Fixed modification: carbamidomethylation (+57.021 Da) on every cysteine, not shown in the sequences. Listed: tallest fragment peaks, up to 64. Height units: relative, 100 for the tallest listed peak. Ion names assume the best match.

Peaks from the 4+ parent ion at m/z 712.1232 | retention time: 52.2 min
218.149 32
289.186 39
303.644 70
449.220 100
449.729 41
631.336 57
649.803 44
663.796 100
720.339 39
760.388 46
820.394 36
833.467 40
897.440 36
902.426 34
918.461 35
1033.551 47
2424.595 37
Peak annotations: 218.149 y2, 289.186 y3, 631.336 y7, 760.388 y8, 897.440 y9, 449.220 y9++, 902.426 b7, 663.796 b11++, 720.339 b12++, 918.461 b16++
Proposed peptide: M[+15.9949]LNHNYIGTEHILLGLIHEGEGVAAK - 90%
Elemental formula: C126H201N35O38S | Monoisotopic mass: 2844.4592 Da | Source protein: ATP-dependent Clp protease ATP-binding subunit ClpC (RAM_44790, A0A9R0P745) | Location: 1-26 | Taxon: Amycolatopsis mediterranei | Observed mass: 2844.464 Da

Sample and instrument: The sample is from Amycolatopsis mediterranei S699. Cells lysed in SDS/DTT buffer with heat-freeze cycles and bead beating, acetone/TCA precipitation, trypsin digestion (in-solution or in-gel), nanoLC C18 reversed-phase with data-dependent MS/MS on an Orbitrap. Sample details: material: cells. Protein cleavage by trypsin. The experiment used Q Exactive as its mass spectrometer.